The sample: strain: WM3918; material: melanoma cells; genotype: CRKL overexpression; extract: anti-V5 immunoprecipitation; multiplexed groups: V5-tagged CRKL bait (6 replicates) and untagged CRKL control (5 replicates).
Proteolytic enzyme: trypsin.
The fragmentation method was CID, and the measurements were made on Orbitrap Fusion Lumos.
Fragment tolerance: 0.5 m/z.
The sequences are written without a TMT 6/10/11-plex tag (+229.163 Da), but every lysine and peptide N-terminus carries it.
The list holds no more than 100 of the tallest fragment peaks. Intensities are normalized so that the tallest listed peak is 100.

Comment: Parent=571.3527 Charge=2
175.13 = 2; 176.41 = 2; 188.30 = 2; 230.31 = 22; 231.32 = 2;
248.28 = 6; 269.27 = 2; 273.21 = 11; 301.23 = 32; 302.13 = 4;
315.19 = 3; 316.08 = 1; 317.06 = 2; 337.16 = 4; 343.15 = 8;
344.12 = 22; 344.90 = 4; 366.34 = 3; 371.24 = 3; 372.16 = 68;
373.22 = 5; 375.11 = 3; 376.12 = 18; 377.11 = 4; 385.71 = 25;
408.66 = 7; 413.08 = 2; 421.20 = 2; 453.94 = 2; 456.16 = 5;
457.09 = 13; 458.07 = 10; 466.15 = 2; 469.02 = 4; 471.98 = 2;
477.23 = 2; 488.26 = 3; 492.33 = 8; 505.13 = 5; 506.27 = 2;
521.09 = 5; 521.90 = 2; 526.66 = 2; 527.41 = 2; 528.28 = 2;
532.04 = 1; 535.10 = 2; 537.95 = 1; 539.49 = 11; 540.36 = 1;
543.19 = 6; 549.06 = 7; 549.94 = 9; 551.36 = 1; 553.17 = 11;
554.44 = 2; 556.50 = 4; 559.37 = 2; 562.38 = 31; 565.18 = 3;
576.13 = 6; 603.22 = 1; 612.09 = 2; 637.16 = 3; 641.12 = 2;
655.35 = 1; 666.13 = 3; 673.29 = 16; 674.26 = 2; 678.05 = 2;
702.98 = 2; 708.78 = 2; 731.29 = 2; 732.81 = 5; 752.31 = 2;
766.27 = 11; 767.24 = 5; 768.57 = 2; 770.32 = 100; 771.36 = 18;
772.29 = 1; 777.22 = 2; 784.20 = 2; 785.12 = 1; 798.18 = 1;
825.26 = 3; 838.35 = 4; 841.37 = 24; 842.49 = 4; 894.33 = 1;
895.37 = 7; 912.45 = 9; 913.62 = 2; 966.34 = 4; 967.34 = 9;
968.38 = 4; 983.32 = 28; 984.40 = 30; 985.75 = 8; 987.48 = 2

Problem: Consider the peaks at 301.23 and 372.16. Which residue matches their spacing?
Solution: Gap 70.93: alanine (A), residue mass 71.04.

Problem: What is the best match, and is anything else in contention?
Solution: AAPPAEK [0.98]

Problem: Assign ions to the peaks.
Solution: {"273.21": "a1", "301.23": "b1", "344.12": "a2", "372.16": "b2", "373.22": "b2 13C", "376.12": "y1", "377.11": "y1 13C", "385.71": "y5^2", "488.26": "y2-17", "505.13": "y2", "506.27": "y2 13C", "562.38": "prec-18^2", "673.29": "y4", "674.26": "y4 13C", "766.27": "b6", "767.24": "b6 13C", "770.32": "y5", "771.36": "y5 13C", "841.37": "y6", "842.49": "y6 13C"}

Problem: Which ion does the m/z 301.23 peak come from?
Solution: Ion: b1. m/z: 301.23. Corresponds to the first residue (A), charge 1+.

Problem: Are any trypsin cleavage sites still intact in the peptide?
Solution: No missed sites.

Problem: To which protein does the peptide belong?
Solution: Histone H1.2 (H1-2, P16403), residues 11 to 17.

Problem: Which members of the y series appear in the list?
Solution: y1, y2, y4, y5 and y6.